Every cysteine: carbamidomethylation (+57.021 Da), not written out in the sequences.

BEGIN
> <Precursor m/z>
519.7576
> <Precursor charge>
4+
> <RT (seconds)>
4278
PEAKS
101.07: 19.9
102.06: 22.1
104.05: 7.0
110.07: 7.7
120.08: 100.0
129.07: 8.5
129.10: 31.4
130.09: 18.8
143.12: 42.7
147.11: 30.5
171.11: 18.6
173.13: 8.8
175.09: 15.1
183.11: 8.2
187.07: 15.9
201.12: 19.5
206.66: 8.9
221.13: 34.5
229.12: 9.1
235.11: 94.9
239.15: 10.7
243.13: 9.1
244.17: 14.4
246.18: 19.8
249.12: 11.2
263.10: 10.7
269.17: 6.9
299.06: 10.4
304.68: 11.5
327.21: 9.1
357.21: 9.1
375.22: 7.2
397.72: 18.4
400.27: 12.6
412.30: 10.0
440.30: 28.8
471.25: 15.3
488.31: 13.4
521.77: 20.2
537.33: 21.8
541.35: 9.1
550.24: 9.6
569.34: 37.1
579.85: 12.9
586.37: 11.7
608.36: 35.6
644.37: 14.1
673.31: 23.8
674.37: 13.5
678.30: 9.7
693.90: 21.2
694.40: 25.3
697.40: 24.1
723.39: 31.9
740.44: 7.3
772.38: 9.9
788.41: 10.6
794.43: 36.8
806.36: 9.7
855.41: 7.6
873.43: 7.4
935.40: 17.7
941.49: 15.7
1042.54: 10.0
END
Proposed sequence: DFMRQAGEVTFADAHRPK
Posterior probability: 0.99
Competing matches: none
Modified residues: none
Formula: C90H138N28O27S
Matched intensity: 63%
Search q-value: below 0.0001
Protein: Serine/arginine-rich splicing factor 5 (Srsf5, O35326)
Position in protein: 126-143
Measured neutral mass: 2075.001 Da
Order not fixed by the main ion series: D1-F2, M3-R4, A6-G7
Labelled peaks: 101.07 is imm. Q, 102.06 is imm. E, 104.05 is imm. M, 110.07 is imm. H, 120.08 is imm. F, 129.07 is internal AG, 129.10 is y(1)-H2O, 130.09 is y(1)-NH3, 147.11 is y(1), 173.13 is internal VT-CO, 183.11 is internal VT-H2O, 187.07 is internal GE, 201.12 is internal VT, 221.13 is internal TF-CO, 229.12 is internal EV, 235.11 is a(2), 244.17 is y(2), 249.12 is internal TF, 263.10 is b(2), 269.17 is y(4)^2, 304.68 is y(5)^2, 397.72 is y(7)^2, 400.27 is y(3), 471.25 is y(8)^2, 521.77 is y(9)^2, 537.33 is y(4), 550.24 is b(4), 608.36 is y(5), 678.30 is b(5), 723.39 is y(6), 794.43 is y(7), 806.36 is b(7), 935.40 is b(8), 941.49 is y(8), 1042.54 is y(9)
Apparently also in the isolation window: VRALEQANGELEVK/3 at m/z 519.29, with 246.18 is y(2), 327.21 is b(3), 375.22 is y(3), 440.30 is b(4), 488.31 is y(4), 569.34 is b(5), 674.37 is y(6), 697.40 is b(6), 788.41 is y(7)

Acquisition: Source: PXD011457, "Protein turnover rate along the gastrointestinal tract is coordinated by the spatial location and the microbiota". The sample was prepared from Mus musculus. Conditions of this sample: fraction: SAX fraction pH 11. The digesting enzyme was trypsin. For these spectra the fragmentation method was HCD.